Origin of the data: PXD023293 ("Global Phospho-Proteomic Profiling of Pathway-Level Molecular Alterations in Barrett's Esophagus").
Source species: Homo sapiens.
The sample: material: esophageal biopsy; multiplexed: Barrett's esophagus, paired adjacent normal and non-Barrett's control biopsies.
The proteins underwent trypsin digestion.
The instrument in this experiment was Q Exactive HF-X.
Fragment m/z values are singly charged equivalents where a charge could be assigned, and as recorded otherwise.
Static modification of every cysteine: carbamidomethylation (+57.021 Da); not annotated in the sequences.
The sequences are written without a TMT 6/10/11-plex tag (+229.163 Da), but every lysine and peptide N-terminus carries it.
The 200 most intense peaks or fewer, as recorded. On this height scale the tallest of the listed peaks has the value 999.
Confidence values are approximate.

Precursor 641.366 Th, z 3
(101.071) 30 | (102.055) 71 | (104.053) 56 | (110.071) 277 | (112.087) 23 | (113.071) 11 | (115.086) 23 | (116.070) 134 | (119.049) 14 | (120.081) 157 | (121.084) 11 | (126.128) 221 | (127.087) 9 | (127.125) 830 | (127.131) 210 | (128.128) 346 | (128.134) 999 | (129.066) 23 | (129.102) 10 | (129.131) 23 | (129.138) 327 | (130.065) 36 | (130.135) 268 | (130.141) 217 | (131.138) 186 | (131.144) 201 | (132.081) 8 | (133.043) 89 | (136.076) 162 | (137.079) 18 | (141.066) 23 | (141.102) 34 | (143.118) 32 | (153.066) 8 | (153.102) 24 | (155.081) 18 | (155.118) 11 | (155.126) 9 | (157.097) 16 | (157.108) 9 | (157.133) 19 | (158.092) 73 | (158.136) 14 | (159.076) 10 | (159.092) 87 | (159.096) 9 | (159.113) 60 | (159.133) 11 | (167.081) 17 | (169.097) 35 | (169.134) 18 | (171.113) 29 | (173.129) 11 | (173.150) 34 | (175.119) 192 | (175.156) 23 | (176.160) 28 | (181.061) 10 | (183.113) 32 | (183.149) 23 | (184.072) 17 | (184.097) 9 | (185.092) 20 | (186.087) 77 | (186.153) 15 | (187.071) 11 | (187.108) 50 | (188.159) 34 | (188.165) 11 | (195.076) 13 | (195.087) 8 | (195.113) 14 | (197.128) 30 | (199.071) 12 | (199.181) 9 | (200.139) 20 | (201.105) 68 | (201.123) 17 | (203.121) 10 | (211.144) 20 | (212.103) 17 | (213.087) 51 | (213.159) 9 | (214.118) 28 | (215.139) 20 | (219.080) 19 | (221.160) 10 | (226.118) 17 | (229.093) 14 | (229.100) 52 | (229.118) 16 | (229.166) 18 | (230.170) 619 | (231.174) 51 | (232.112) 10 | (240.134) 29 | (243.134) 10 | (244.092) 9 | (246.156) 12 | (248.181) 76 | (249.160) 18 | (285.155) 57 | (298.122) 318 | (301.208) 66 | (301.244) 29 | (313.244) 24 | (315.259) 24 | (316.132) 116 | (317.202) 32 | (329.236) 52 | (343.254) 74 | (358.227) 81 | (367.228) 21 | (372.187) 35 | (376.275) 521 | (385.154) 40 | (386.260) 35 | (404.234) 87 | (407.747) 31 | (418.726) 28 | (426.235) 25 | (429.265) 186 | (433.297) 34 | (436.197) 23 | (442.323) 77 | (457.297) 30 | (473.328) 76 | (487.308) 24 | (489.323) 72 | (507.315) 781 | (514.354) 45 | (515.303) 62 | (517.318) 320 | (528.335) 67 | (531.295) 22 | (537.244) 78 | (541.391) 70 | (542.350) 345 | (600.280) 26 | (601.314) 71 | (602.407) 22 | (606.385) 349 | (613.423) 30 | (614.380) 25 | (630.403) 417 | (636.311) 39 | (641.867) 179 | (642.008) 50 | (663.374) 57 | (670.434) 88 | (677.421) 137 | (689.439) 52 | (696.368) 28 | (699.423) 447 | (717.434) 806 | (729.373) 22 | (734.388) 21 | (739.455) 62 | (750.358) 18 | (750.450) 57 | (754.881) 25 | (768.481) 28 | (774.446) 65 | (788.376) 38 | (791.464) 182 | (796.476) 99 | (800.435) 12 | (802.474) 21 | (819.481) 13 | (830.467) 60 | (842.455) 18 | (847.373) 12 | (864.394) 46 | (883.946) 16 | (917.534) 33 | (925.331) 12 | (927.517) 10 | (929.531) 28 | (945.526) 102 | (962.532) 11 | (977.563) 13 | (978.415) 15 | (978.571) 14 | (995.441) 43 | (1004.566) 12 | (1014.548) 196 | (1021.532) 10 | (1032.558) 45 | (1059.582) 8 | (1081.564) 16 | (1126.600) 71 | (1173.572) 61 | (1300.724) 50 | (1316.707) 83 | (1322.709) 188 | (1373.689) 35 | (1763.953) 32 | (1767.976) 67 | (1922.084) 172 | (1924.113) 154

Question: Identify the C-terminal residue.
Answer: Lysine, i.e. K.

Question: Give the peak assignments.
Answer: y1 376.275, y2 507.315, y3 606.385, y4 677.421, y5 791.464, y7 977.563, b1 317.202, b2 404.234, b3 517.318, b4 630.403, b5 717.434, b7 945.526, b8 1032.558, b11 1316.707, b5-H2O 699.423, b6-H2O 796.476, b7-H2O 927.517, b8-H2O 1014.548, a3 489.323, a4 602.407, a5 689.439, a7 917.534, a8 1004.566, p 1922.084, int. AV-CO 143.118, int. SP-CO 157.097, int. NA-CO 158.092, int. SV-CO 159.113, int. SP-H2O 167.081, int. SV-H2O 169.097, int. AV 171.113, int. SL-CO 173.129, int. SL-H2O 183.113, int. SP 185.092, int. NA 186.087, int. SV 187.108, int. PM-CO 201.105, int. SL 201.123, int. VN 214.118, int. MS 219.080, int. PM 229.100, int. VNA 285.155, int. SPM-H2O 298.122, int. SPM 316.132, int. SVNA 372.187, int. PMSVNA 600.280, immonium M 104.053, tag ion 230.170, reporter 126.128, reporter 127.125, reporter 127.131, reporter 128.128, reporter 128.134, reporter 129.131, reporter 129.138, reporter 130.135, reporter 130.141, reporter 131.138, reporter 131.144, tag ion iso1 231.174, y7 iso1 978.571

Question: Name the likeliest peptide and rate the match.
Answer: SSLLSPMSVNAVMK (99%)

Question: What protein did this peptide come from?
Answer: T-complex protein 1 subunit delta (CCT4, P50991), residues 180 to 193.

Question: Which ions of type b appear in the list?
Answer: b1, b2, b3, b4, b5, b7, b8 and b11.

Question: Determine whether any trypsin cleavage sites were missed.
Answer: Count: 0.